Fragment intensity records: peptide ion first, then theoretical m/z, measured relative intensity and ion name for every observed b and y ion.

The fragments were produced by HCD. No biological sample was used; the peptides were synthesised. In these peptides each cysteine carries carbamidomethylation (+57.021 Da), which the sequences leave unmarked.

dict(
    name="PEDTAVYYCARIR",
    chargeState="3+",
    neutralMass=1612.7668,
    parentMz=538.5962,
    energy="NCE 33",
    mz_array=[175.119, 227.103, 288.203, 342.130, 419.721, 443.177, 501.253, 514.214, 515.341, 550.787, 586.306, 613.283, 636.830, 675.372, 694.343, 758.864, 838.435, 1001.499],
    intensity_array=[90, 150, 10, 110, 30, 10, 90, 20, 10, 120, 190, 20, 500, 20, 929, 999, 30, 50],
    label=["y1", "b2", "y2", "b3", "y6²⁺", "b4", "y7²⁺", "b5", "y4", "y8²⁺", "y9²⁺", "b6", "y10²⁺", "y5", "y11²⁺", "y12²⁺", "y6", "y7"]
)

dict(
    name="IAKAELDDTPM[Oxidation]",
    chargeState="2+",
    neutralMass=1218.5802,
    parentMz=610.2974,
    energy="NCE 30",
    mz_array=[166.053, 185.128, 263.106, 313.223, 364.154, 384.261, 479.248, 513.303, 626.387, 741.414, 856.441, 957.489, 1035.466, 1106.503],
    intensity_array=[80, 20, 999, 20, 40, 50, 20, 50, 50, 40, 30, 160, 30, 10],
    label=["y1", "b2", "y2", "b3", "y3", "b4", "b9²⁺", "b5", "b6", "b7", "b8", "b9", "y9", "y10"]
)

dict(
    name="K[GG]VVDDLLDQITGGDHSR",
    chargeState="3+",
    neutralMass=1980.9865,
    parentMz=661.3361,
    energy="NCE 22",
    mz_array=[175.119, 200.109, 262.151, 286.133, 314.644, 342.214, 365.167, 392.714, 399.210, 421.709, 441.282, 449.256, 485.739, 506.769, 514.237, 543.252, 556.309, 570.798, 599.794, 627.340, 628.280, 656.336, 671.336, 677.864, 713.850, 729.327, 771.363, 784.420, 820.897, 842.411, 860.929, 897.504, 970.470, 1012.531, 1085.497, 1140.589, 1253.674],
    intensity_array=[40, 20, 40, 20, 90, 260, 220, 10, 60, 80, 110, 70, 90, 140, 20, 110, 50, 190, 30, 100, 450, 559, 70, 100, 30, 999, 140, 250, 360, 210, 40, 160, 50, 100, 80, 210, 40],
    label=["y1", "y3²⁺", "y2", "y5²⁺", "y6²⁺", "b2", "y7²⁺", "b6²⁺", "y3", "y8²⁺", "b3", "b7²⁺", "y9²⁺", "b8²⁺", "y4", "y10²⁺", "b4", "b9²⁺", "y11²⁺", "b10²⁺", "y6", "y12²⁺", "b5", "b11²⁺", "y13²⁺", "y7", "y14²⁺", "b6", "y15²⁺", "y8", "b15²⁺", "b7", "y9", "b8", "y10", "b9", "b10"]
)

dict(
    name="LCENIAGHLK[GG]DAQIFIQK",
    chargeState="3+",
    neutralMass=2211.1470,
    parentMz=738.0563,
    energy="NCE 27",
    mz_array=[147.113, 274.122, 275.171, 388.255, 403.165, 517.208, 535.324, 630.292, 648.408, 683.333, 727.909, 756.420, 791.939, 839.422, 847.504, 848.481, 895.409, 905.502, 912.957, 962.531, 969.499, 970.023, 1050.039, 1204.668],
    intensity_array=[100, 290, 110, 80, 50, 90, 110, 70, 50, 40, 70, 220, 470, 40, 60, 210, 50, 420, 70, 140, 30, 999, 390, 60],
    label=["y1", "b2", "y2", "y3", "b3", "b4", "y4", "b5", "y5", "b11²⁺", "y11²⁺", "y12²⁺", "y13²⁺", "b14²⁺", "y7", "y14²⁺", "b8", "y15²⁺", "b15²⁺", "y8", "b16²⁺", "y16²⁺", "y17²⁺", "y9"]
)

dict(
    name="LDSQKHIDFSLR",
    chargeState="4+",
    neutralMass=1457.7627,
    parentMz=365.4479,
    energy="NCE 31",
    mz_array=[175.119, 188.121, 229.118, 261.655, 288.203, 313.163, 316.150, 355.185, 375.235, 410.891, 444.240, 449.233, 469.241, 508.288, 522.303, 572.317, 615.833, 637.330, 709.363, 750.414, 887.473, 937.474],
    intensity_array=[819, 50, 270, 20, 919, 20, 20, 290, 999, 220, 280, 270, 260, 110, 719, 40, 60, 669, 130, 220, 130, 30],
    label=["y1", "y3²⁺", "b2", "y4²⁺", "y2", "b8³⁺", "b3", "b6²⁺", "y3", "y10³⁺", "y7²⁺", "y11³⁺", "b8²⁺", "y8²⁺", "y4", "y9²⁺", "y10²⁺", "y5", "b6", "y6", "y7", "b8"]
)

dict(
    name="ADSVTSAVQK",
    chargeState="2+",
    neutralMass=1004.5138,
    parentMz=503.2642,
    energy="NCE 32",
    mz_array=[147.113, 187.071, 274.103, 275.171, 317.182, 374.240, 445.277, 532.309, 561.251, 633.357, 732.425, 819.457, 934.484],
    intensity_array=[190, 280, 210, 200, 10, 110, 100, 250, 10, 999, 150, 250, 50],
    label=["y1", "b2", "b3", "y2", "y6²⁺", "y3", "y4", "y5", "b6", "y6", "y7", "y8", "y9"]
)

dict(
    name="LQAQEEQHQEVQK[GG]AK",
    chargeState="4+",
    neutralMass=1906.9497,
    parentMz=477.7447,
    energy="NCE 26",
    mz_array=[147.113, 218.150, 242.150, 294.677, 313.187, 344.211, 441.246, 460.288, 532.597, 541.291, 546.757, 556.276, 564.276, 588.346, 598.962, 605.320, 611.278, 660.813, 669.842, 687.415, 734.363],
    intensity_array=[100, 260, 669, 60, 180, 60, 110, 759, 70, 60, 150, 240, 60, 629, 190, 110, 999, 220, 170, 70, 769],
    label=["y1", "y2", "b2", "y4²⁺", "b3", "y5²⁺", "b4", "y3", "y12³⁺", "y8²⁺", "b9²⁺", "y13³⁺", "b13³⁺", "y4", "y14³⁺", "y9²⁺", "b10²⁺", "b11²⁺", "y10²⁺", "y5", "y11²⁺"]
)

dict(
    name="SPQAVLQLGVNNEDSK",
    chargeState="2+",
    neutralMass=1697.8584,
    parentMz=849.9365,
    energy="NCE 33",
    mz_array=[147.113, 185.092, 234.145, 313.151, 349.172, 384.188, 478.214, 483.256, 592.257, 596.340, 706.300, 724.399, 805.369, 837.483, 862.390, 894.504, 975.474, 1103.533, 1216.617, 1315.685, 1386.722, 1514.781],
    intensity_array=[60, 120, 210, 260, 140, 999, 80, 569, 170, 190, 340, 110, 110, 60, 679, 20, 390, 170, 470, 180, 110, 20],
    label=["y1", "b2", "y2", "b3", "y3", "b4", "y4", "b5", "y5", "b6", "y6", "b7", "y7", "b8", "y8", "b9", "y9", "y10", "y11", "y12", "y13", "y14"]
)

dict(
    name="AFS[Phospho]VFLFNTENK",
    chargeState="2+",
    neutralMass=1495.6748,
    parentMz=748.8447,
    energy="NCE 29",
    mz_array=[147.113, 219.113, 261.156, 386.111, 390.198, 491.246, 506.759, 605.289, 752.357, 865.441, 1012.510, 1111.578, 1278.577],
    intensity_array=[30, 170, 180, 110, 70, 160, 50, 340, 769, 649, 999, 150, 150],
    label=["y1", "b2", "y2", "b3", "y3", "y4", "y8²⁺", "y5", "y6", "y7", "y8", "y9", "y10"]
)

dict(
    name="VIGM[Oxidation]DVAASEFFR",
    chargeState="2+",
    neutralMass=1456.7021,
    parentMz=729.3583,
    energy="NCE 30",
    mz_array=[175.119, 213.160, 270.181, 322.187, 417.217, 469.256, 532.244, 594.771, 598.298, 623.282, 631.312, 679.824, 685.330, 702.349, 756.367, 827.405, 926.473, 1041.500, 1188.535, 1245.557, 1358.641],
    intensity_array=[110, 180, 150, 50, 70, 110, 90, 20, 110, 20, 20, 70, 300, 20, 500, 999, 300, 400, 40, 519, 20],
    label=["y1", "b2", "b3", "y2", "b4", "y3", "b5", "y10²⁺", "y4", "y11²⁺", "b6", "y12²⁺", "y5", "b7", "y6", "y7", "y8", "y9", "y10", "y11", "y12"]
)

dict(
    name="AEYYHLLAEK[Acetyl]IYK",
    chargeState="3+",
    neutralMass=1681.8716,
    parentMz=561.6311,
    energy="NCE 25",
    mz_array=[147.113, 201.087, 310.176, 389.182, 445.724, 578.840, 593.366, 660.372, 664.273, 722.408, 741.903, 777.357, 793.445, 806.424, 890.441, 906.529, 1019.614],
    intensity_array=[30, 200, 30, 10, 10, 150, 30, 90, 20, 40, 999, 30, 120, 200, 10, 80, 50],
    label=["y1", "b2", "y2", "b6²⁺", "b7²⁺", "y9²⁺", "y4", "y10²⁺", "b5", "y5", "y11²⁺", "b6", "y6", "y12²⁺", "b7", "y7", "y8"]
)

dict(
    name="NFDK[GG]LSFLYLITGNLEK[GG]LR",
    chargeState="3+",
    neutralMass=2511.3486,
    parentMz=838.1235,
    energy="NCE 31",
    mz_array=[175.119, 262.119, 288.203, 377.146, 386.737, 443.759, 472.270, 522.793, 530.341, 540.280, 579.336, 619.283, 621.811, 635.878, 659.383, 678.353, 717.409, 732.367, 734.895, 772.468, 785.419, 819.400, 886.510, 891.001, 927.493, 943.532, 966.468, 1044.580, 1068.612, 1079.552, 1126.126, 1157.664, 1242.615, 1270.748, 1355.699, 1433.811, 1468.783],
    intensity_array=[100, 120, 80, 30, 10, 20, 40, 150, 110, 90, 70, 50, 140, 20, 270, 80, 20, 90, 10, 130, 30, 40, 190, 20, 40, 659, 90, 999, 10, 200, 30, 360, 200, 120, 120, 50, 20],
    label=["y1", "b2", "y2", "b3", "y5²⁺", "y6²⁺", "y7²⁺", "y8²⁺", "y3", "b8²⁺", "y9²⁺", "b4", "b9²⁺", "y10²⁺", "y4", "b10²⁺", "y11²⁺", "b5", "b11²⁺", "y5", "b12²⁺", "b6", "y6", "y14²⁺", "b15²⁺", "y7", "b7", "y8", "y16²⁺", "b8", "y17²⁺", "y9", "b9", "y10", "b10", "y11", "b11"]
)